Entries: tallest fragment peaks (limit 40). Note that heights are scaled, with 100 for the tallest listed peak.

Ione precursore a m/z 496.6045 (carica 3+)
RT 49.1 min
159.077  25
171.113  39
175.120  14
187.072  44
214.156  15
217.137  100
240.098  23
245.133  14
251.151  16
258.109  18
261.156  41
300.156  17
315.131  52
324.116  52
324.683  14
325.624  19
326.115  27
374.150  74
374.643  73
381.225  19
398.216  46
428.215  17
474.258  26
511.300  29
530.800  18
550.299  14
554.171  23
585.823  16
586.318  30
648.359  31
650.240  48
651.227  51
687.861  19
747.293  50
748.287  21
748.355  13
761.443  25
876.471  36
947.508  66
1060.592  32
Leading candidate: LGEQLADLHLHNK
Confidence: almost certain, 99%
Modifications: none
Molecular formula: C65H106N20O20
Calculated mass: 1486.7892 Da
Precursor error: +1.6 ppm
Matched intensity: 44%
Protein: protein-ribulosamine 3-kinase (fn3krp, A8KBX3)
Protein positions: 103-115
Protein's organism: Danio rerio
Observed mass: 1486.792 Da
Residues whose order the peaks leave open: N12-K13
Fragment ions: y8 (947.508), internal-GEQ (315.131), y3 (398.216), y2 (261.156), b2 (171.113), y7 (876.471), y9 (1060.592), y5 (648.359), y10-17^2 (586.318), y4 (511.300), y8^2 (474.258), y6 (761.443), y12^2 (687.861), y6^2 (381.225), y9^2 (530.800), b3 (300.156), b4 (428.215), y10-18^2 (585.823), y5^2 (324.683)

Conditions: The sample was sourced from Danio rerio. Anti-GFP agarose immunoprecipitation from oocyte or embryo lysates, on-bead tryptic digestion; nanoLC (PepMap C18, 120 min gradient) on Orbitrap Exploris 480 or Orbitrap Eclipse with FAIMS, data-dependent acquisition. For digestion, trypsin was used. The method of fragmentation was HCD.